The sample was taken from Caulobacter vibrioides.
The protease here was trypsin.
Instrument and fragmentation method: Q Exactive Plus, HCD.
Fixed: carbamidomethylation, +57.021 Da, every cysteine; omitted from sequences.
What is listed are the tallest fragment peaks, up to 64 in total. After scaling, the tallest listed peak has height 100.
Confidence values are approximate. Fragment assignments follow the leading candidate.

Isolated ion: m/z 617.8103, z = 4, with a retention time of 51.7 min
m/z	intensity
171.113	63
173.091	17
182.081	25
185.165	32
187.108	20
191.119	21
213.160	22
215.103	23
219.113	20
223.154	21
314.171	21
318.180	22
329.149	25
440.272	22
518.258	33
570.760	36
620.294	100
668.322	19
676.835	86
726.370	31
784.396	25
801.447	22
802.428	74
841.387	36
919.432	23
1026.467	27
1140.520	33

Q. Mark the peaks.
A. 440.272: y3 +RHK, 841.387: y7, 1026.467: y9 +NA, 1140.520: y10 +N, 570.760: y10++, 620.294: y11++ +V, 676.835: y12++ +L, 726.370: y13++ +V, 919.432: y17++, 171.113: b2 +AV, 318.180: b3 +F, 518.258: b5 +AE, 668.322: y12-NH3++, 185.165: internal-VL-CO, 187.108: internal-DV-CO, 191.119: internal-FA-CO, 213.160: internal-VL, 215.103: internal-DV, 219.113: internal-FA, 314.171: internal-AEI

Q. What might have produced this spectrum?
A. AVFAEIGDVDVLVNNAGNDDRHK - 0.99

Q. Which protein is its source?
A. D-xylose 1-dehydrogenase (xylB, B8H1Z0), residues 77 to 99.

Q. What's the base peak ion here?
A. That's y11++ at m/z 620.294, in other words the last 11 residues (VNNAGNDDRHK), charge 2+.